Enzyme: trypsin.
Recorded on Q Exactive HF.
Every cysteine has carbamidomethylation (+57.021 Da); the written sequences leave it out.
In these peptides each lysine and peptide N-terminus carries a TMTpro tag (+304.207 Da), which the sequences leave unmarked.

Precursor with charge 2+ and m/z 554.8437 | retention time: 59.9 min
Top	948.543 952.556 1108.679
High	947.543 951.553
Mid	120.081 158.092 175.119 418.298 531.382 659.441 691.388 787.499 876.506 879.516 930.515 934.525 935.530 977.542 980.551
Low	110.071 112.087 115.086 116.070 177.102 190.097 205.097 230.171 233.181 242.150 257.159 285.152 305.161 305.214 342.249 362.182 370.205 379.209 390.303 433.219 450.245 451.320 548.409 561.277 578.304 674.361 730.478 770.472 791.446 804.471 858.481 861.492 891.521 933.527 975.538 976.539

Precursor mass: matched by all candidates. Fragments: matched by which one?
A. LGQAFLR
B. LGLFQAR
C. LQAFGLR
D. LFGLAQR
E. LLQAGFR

Chosen: E (LLQAGFR).

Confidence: secure, 99%
Fragment matches: Imm-R-NH3 (112.087); Imm-F (120.081); y1-NH3 (158.092); y1 (175.119); y2-NH3 (305.161); intact tag (305.214); y3-NH3 (362.182); y3 (379.209); a1 (390.303); b1 (418.298); y4-NH3 (433.219); y4 (450.245); b2 (531.382); y5-NH3 (561.277); y5 (578.304); b3 (659.441); y6-NH3 (674.361); y6 (691.388); b4 (730.478); b5-NH3 (770.472); b5 (787.499); prec (1108.679)